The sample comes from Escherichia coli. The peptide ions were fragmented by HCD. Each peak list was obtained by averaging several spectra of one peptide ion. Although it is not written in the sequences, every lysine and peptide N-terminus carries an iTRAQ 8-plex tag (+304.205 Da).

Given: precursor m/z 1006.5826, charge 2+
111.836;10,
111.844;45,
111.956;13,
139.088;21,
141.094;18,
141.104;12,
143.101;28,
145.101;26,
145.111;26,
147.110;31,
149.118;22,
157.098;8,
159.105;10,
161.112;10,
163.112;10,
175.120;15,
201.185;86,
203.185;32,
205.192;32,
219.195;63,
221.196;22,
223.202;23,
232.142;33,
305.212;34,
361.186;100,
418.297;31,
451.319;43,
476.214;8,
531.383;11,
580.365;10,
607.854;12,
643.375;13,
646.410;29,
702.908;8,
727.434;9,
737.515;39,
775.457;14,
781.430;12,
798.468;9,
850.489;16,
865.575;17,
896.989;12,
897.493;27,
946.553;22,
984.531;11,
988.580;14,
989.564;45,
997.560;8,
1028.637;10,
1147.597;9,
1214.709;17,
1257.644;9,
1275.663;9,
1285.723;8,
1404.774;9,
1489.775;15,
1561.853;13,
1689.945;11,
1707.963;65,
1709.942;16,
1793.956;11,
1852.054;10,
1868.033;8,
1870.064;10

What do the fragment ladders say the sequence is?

For the precursor at m/z 1006.5826 in charge state 2+, the neutral mass is 2011.151 Da.

The y ions, taken from the C-terminus, build up from water plus a proton (19.018):
y1 451.319: +432.301 = K(+304.21)
y2 580.365: +129.046 = E
y3 727.434: +147.069 = F
y4 798.468: +71.034 = A
y(n) 984.531: +186.063 = possibly W, or A + D, or E + G (order not shown)
y(n) 1147.597: +163.066 = Y
y(n) 1275.663: +128.066 = Q
Step from the last y ion to MH+: 736.49 = K(+304.21) with the terminal +304.21

b ladder, read from the N-terminal end, beginning with a proton (1.007):
b1 737.515: +736.508 = K(+304.21) with the terminal +304.21
b2 865.575: +128.060 = Q
b3 1028.637: +163.062 = Y
b(n) 1214.709: +186.072 = possibly W, or A + D, or E + G (order not shown)
b(n) 1561.853: +347.144 = an unassigned stretch
Delta (MH+ - H2O - last b): 432.29 = K(+304.21)

What the steps support is KQY(186.072 Da)AFEK; they leave the rest open.

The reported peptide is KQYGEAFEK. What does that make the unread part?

GE weighs 186.064, for the gap of 186.072.
Its calculated mass is 2011.151 Da, and the precursor gives 2011.151.

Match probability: 0.99
Peaks accounted for: 305.212 -> whole tag; 451.319 -> y1; 580.365 -> y2; 607.854 -> b5(2+); 643.375 -> b6(2+); 727.434 -> y3; 737.515 -> b1; 781.430 -> b8(2+); 798.468 -> y4; 865.575 -> b2; 984.531 -> y6; 1028.637 -> b3; 1147.597 -> y7; 1214.709 -> b5; 1257.644 -> y8-18; 1275.663 -> y8; 1561.853 -> b8